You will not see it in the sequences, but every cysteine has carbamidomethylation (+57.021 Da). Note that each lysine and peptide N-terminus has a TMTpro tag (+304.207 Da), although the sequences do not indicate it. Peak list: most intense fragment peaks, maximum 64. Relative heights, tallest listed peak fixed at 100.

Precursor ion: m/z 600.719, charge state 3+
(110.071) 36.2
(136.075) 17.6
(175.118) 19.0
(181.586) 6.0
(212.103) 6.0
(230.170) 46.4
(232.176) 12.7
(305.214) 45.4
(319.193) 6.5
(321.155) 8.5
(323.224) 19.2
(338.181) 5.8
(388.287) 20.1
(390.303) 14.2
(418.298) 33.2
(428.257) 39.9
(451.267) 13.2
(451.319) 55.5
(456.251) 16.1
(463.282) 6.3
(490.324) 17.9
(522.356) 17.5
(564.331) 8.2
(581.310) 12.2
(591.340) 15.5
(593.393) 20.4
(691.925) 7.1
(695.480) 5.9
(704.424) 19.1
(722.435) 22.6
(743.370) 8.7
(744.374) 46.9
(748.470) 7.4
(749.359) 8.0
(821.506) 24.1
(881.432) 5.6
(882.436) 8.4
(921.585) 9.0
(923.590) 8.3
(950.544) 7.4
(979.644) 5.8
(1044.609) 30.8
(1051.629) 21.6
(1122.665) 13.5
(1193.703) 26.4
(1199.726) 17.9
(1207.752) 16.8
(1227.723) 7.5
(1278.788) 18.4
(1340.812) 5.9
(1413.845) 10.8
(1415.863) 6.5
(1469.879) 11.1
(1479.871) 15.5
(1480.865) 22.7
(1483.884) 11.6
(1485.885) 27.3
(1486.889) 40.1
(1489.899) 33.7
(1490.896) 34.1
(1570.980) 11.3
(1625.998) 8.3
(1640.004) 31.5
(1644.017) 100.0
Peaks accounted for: 451.32 = y1 | 522.36 = y2 | 593.39 = y3 | 722.44 = y4 | 821.51 = y5 | 950.54 = y6 | 691.93 = y7^2 | 418.30 = b1 | 979.64 = b3 | 490.32 = b3^2 | 1207.75 = b5 | 1278.79 = b6 | 704.42 = y4-H2O | 390.30 = a1 | 305.21 = cleaved tag
Sequence: LKEVEAAK
Match confidence: 0.99
PTMs: only the fixed ones
Chemical formula: C63[13C]21H145N13[15N]6O22
Calculated monoisotopic mass: 1799.1338 Da
Explained intensity: 26%
Bond coverage: 7 of 7
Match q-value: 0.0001
Protein: Protein kinase C and casein kinase substrate in neurons protein 2 (Pacsin2, Q9WVE8)
Species: Mus musculus
Residues the ladder does not order: none

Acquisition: Taxon: Mus musculus. Sample details: material: chondrocytes; extract: total protein (unenriched); fraction: 12. The protein sample was treated with trypsin for digestion. MS instrument: Orbitrap Fusion Lumos.